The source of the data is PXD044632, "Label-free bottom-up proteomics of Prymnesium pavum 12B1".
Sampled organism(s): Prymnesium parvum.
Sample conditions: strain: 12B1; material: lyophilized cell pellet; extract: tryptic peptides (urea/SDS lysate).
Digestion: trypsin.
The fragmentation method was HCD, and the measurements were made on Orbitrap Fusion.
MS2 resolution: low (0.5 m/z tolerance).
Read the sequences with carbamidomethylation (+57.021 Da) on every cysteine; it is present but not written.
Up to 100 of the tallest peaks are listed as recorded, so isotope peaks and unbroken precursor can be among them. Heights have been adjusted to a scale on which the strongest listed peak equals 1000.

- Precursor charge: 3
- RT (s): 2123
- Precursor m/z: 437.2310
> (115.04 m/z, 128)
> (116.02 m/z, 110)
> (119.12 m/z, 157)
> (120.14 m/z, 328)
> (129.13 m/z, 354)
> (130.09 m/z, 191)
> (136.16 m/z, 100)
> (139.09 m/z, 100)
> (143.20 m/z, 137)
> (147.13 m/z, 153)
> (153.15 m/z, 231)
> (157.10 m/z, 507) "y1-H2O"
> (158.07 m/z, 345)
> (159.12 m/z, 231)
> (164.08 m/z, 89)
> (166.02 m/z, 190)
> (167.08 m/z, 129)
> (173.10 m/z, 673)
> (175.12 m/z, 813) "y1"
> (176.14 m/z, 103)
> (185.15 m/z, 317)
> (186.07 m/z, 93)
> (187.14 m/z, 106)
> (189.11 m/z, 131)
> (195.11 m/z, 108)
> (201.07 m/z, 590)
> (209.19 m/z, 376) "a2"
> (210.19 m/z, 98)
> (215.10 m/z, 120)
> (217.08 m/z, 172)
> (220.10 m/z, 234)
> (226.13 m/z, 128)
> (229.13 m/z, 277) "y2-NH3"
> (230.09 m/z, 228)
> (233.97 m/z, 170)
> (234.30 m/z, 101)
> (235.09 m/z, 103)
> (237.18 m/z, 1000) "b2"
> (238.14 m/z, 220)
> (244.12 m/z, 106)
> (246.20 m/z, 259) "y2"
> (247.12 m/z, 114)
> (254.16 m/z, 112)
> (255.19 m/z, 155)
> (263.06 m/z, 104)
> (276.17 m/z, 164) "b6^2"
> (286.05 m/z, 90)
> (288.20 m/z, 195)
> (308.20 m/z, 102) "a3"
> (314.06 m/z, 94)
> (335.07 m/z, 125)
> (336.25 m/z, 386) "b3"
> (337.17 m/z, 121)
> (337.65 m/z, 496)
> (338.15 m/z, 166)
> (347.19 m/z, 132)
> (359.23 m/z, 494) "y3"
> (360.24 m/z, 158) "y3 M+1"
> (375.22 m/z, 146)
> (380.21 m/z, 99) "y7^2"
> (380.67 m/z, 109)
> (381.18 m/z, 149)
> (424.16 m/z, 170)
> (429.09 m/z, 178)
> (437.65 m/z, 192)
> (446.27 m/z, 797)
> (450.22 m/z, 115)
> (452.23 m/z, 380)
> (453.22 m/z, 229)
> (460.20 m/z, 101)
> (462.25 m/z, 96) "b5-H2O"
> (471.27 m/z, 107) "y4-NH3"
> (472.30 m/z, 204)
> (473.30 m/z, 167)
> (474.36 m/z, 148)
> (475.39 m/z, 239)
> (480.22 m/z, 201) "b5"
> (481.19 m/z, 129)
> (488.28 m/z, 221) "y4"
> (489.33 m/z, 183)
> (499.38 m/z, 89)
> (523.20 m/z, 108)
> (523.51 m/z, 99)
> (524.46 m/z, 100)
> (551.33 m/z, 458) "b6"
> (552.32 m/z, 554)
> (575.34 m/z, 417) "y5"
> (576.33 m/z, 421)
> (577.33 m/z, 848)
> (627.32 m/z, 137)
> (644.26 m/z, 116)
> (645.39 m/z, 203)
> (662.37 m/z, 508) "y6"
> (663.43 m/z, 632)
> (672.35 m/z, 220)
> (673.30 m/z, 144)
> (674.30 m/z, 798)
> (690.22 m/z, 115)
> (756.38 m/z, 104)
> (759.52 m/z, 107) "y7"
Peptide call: VHVSGAPSSELAR
Estimated confidence: 0.99
Modifications: none | Chemical formula: C55H92N18O19 | Monoisotopic mass: 1308.6786 Da | Mass error: -5.7 ppm | Share of listed intensity explained: 28% | Backbone bonds with an ion: 10 of 12 | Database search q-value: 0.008 | Order not shown by the fragments: V1-H2, S4-G5